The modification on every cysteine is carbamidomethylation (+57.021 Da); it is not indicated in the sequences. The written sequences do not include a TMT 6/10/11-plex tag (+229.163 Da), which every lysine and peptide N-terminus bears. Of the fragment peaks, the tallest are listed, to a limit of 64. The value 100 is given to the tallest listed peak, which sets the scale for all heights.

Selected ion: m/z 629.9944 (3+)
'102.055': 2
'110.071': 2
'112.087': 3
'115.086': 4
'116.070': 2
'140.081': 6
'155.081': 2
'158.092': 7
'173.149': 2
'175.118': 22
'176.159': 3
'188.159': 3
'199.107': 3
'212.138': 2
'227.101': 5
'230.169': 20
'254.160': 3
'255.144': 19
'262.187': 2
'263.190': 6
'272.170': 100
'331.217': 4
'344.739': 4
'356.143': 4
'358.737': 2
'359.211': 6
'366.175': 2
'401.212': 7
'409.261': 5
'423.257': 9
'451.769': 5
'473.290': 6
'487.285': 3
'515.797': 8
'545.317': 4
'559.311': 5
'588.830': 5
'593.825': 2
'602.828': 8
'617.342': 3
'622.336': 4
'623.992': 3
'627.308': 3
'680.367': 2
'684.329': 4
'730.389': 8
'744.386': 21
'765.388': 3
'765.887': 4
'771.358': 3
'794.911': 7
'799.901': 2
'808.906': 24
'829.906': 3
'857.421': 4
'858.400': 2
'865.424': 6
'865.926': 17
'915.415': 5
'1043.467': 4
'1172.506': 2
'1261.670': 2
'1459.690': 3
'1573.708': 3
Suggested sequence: EKEGAGSSGPEEPR [99%]
PTMs: only the fixed ones; Chemical formula: C73[13C]8H132N20[15N]2O29; Precursor mass error: -6.7 ppm; Matched intensity: 74%; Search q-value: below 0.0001; Neutral mass: 1886.961 Da; Residues the ladder does not order: P10-E11
Fragment ions: imm(E) (102.055), imm(R-NH3) (112.087), int. GP (155.081), y1-NH3 (158.092), y1 (175.118), int. PE-CO (199.107), int. PE (227.101), whole tag (230.169), y2-H2O (254.160), y2-NH3 (255.144), y2 (272.170), a1 (331.217), int. PEE (356.143), b2++ (358.737), b1 (359.211), y3 (401.212), b3++ (423.257), b4++ (451.769), b5++ (487.285), b6++ (515.797), b7++ (559.311), b8-H2O++ (593.825), b8++ (602.828), b9-H2O++ (622.336), precursor-H2O+++ (623.992), y5 (627.308), y6 (684.329), b11++ (744.386), y13++ (765.388), y13++ M+1 (765.887), y7 (771.358), b12-H2O++ (799.901), b12++ (808.906), y9 (915.415), y11 (1043.467), y12 (1172.506), b9 (1261.670)

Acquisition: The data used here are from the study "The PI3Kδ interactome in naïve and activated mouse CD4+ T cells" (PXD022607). Sample species: Mus musculus. Conditions of this sample: material: CD4+ T cell blasts; extract: streptavidin affinity purification; mixed: p110δ-AviTag vs control pull-down, unstimulated vs TCR-stimulated. The protease used was trypsin. Mass spectrometer: Q Exactive Plus. Fragmentation method: HCD.